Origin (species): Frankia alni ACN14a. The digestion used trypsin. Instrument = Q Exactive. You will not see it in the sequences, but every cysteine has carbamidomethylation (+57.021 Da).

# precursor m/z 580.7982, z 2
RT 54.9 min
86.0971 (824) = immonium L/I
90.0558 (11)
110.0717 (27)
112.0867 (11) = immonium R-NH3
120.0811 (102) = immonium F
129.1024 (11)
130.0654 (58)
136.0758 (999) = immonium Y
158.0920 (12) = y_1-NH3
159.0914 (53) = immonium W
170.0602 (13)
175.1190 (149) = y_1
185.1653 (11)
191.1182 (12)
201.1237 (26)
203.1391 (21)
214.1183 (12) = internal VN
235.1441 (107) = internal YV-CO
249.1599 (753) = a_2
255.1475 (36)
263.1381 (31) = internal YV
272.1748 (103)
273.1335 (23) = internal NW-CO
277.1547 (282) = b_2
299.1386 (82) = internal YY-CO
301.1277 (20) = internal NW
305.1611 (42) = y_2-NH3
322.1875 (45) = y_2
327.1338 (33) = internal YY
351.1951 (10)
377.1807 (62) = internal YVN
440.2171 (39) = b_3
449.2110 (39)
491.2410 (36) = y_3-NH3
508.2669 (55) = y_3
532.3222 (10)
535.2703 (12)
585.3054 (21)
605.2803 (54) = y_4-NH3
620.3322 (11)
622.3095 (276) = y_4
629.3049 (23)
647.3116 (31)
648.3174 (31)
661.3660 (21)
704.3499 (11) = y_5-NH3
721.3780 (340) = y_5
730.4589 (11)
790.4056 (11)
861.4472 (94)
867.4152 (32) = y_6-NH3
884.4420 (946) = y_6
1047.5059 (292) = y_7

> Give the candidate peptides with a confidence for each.
IYYVNWFR (almost certain, 99%)
Likely also present: WIAEEFIPR (2+, m/z 580.81): y_4 at 532.3222, y_5 at 661.3660, y_6 at 790.4056, y_7 at 861.4472